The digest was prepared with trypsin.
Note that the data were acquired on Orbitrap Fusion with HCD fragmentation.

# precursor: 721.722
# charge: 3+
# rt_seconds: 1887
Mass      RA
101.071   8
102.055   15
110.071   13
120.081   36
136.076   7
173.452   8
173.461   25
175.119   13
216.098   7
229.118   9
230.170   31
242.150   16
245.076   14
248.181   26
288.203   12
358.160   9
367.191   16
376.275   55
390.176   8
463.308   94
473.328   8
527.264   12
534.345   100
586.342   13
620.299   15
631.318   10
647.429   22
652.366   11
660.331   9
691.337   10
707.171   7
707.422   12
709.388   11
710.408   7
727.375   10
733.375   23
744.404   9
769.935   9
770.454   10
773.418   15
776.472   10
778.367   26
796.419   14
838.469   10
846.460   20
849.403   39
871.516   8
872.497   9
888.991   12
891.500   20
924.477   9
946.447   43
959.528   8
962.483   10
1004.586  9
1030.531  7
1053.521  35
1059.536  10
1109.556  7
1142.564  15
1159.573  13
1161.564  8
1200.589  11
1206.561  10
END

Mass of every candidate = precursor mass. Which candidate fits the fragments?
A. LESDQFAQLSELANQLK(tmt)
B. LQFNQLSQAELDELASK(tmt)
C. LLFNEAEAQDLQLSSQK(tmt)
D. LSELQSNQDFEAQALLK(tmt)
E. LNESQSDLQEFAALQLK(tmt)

B

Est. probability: 99%
Labelled peaks: {"y3+": 534.345, "y2+": 463.308, "y1+": 376.275, "imm F": 120.081, "whole tag": 230.170, "y4+": 647.429, "y6+": 891.500, "b2+": 242.150, "imm E": 102.055, "b10+": 1159.573, "y5+": 776.472, "b6-NH3+": 727.375, "b5+": 631.318, "b6+": 744.404, "int ELD": 358.160, "y7+": 1004.586, "int QFN": 390.176, "imm Q": 101.071, "b9+": 1030.531}